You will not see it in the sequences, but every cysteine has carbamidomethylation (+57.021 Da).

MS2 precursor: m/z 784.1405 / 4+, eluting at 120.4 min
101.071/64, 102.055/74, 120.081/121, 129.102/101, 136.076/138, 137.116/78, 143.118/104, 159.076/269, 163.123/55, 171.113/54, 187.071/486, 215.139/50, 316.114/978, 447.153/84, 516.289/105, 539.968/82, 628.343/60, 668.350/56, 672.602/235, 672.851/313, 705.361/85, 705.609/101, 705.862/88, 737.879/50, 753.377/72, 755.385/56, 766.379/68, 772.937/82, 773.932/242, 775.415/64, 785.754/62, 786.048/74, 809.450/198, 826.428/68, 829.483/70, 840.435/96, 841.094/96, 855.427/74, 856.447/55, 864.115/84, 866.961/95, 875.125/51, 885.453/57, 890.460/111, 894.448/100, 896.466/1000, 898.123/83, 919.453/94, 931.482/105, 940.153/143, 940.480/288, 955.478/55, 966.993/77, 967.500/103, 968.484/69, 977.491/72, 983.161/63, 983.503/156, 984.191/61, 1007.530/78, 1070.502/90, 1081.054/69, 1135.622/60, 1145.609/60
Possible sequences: {"DAEMPATEKDLAEDAPWKKIQQNTFTR": "99%"}
Chemical formula: C136H213N37O46S; Error: +4.6 ppm; Backbone bonds with an ion: 16 of 26; Protein: Filamin-A (FLNA, P21333); Protein positions: 25-51; Organism: Homo sapiens
Peaks accounted for:
ion	m/z
y6	766.38
y7	894.45
y8	1007.53
y9	1135.62
y12++	773.93
y12+++	516.29
y13++	809.45
y13+++	539.97
y14++	866.96
y15++	931.48
y16++	966.99
y18++	1081.05
y21+++	840.44
y22+++	864.12
y23+++	896.47
y24+++	940.15
y24++++	705.36
y25+++	983.16
y26++++	755.39
b2	187.07
b3	316.11
b4	447.15
a2	159.08
imm. Q	101.07
imm. E	102.06
imm. F	120.08
y24++++ iso1	705.61
y24++++ iso2	705.86
y24+++ iso1	940.48
y16++ iso1	967.50
y25+++ iso1	983.50

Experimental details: Sample from Homo sapiens. Sample details: material: prostate tissue, FFPE radical prostatectomy; extract: whole cell protein extract, FASP digest; method: super-SILAC spike-in, SAX fractionation, Q Exactive. Digested with trypsin. Fragmentation method: HCD.